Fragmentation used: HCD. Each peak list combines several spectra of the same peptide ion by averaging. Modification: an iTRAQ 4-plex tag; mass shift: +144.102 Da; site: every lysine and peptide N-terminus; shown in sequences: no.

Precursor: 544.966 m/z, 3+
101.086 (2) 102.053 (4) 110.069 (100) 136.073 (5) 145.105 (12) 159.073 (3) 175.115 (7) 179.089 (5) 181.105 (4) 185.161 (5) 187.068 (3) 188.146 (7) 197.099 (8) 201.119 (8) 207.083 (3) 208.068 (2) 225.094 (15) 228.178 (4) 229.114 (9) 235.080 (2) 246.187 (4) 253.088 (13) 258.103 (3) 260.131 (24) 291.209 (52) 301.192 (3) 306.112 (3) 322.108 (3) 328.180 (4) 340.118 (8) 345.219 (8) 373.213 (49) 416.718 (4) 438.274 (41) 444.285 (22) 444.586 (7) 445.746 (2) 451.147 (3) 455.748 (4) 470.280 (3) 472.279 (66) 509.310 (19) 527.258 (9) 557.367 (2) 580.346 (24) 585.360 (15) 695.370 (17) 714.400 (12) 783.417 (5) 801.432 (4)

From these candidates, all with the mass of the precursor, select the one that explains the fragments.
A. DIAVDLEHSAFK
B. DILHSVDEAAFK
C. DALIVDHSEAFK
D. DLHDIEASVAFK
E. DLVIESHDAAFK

DLVIESHDAAFK (E). How many b and y ions does each candidate match? 5 for A, 7 for B, 4 for C, 5 for D and 13 for E.

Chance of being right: 99%
Ions assigned: 102.053 is immonium E, 110.069 is immonium H, 145.105 is intact tag, 159.073 is internal DA-CO, 187.068 is internal DA, 197.099 is internal SH-CO, 207.083 is internal SH-H2O, 225.094 is internal SH, 253.088 is internal HD, 258.103 is internal DAA, 260.131 is b1, 291.209 is y1, 322.108 is internal SHD-H2O, 340.118 is internal SHD, 345.219 is a2, 373.213 is b2, 416.718 is y6++, 438.274 is y2, 444.285 is a3, 472.279 is b3, 509.310 is y3, 527.258 is b8++, 557.367 is a4, 580.346 is y4, 585.360 is b4, 695.370 is y5, 714.400 is b5, 783.417 is b6-H2O, 801.432 is b6